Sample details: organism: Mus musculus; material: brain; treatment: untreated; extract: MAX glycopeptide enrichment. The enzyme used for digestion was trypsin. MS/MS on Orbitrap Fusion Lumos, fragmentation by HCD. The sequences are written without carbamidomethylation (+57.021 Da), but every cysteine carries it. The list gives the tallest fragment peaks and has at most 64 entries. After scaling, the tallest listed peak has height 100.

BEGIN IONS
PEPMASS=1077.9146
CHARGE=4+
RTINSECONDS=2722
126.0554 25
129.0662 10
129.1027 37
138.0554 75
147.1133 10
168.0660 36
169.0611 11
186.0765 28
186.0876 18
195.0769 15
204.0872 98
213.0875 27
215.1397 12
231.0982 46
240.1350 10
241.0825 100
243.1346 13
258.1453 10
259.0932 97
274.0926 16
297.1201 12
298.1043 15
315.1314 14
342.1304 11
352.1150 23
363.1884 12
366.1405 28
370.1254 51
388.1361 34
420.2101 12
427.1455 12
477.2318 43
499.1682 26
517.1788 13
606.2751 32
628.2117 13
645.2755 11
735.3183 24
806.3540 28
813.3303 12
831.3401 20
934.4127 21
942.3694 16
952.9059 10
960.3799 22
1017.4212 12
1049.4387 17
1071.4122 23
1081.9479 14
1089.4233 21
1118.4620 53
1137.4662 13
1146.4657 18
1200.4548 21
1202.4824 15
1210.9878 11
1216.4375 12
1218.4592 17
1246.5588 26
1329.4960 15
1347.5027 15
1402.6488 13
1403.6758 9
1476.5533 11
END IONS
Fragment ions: {"y1 +K": 147.1133, "y3 +SE": 363.1884, "y4 +G": 420.2101, "y5 +G": 477.2318, "y6 +E": 606.2751, "y7 +E": 735.3183, "y8 +A": 806.3540, "y9 +Q": 934.4127, "y10 +D": 1049.4387, "y11 +S[Phospho]": 1216.4375, "b2 +EE": 259.0932, "b3 +E": 388.1361, "b4 +E": 517.1788, "b8": 960.3799, "b9 +E": 1089.4233, "b10 +E": 1218.4592, "b11 +E": 1347.5027, "b12 +E": 1476.5533, "y1-H2O": 129.1027, "y2-H2O": 258.1453, "y11-H3PO4": 1118.4620, "y12-H3PO4": 1246.5588, "y14-H3PO4": 1402.6488, "y18-H3PO4(2+)": 952.9059, "y19-H3PO4(2+)": 1017.4212, "y20-H3PO4(2+)": 1081.9479, "y21-H3PO4(2+)": 1146.4657, "y22-H3PO4(2+)": 1210.9878, "b2-H2O": 241.0825, "b3-H2O": 370.1254, "b4-H2O": 499.1682, "b5-H2O": 628.2117, "b8-H2O": 942.3694, "b9-H2O": 1071.4122, "b10-H2O": 1200.4548, "b11-H2O": 1329.4960, "a2": 231.0982, "int(GQ)": 186.0876, "int(EGQ-H2O)": 297.1201, "int(EGQ)": 315.1314}
Sequence: EEEEEGEKEEEEEGQEEEEEEDEGVKS[Phospho]DQAEEGGSEK
Conf.: 0.95
Theoretical neutral mass: 4307.6042 Da
Mass error: +5.8 ppm
Share of listed intensity explained: 65%
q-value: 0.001
Measured neutral mass: 4307.629 Da
Residues the ladder does not order: E5-K8, E13-K26, S35-E36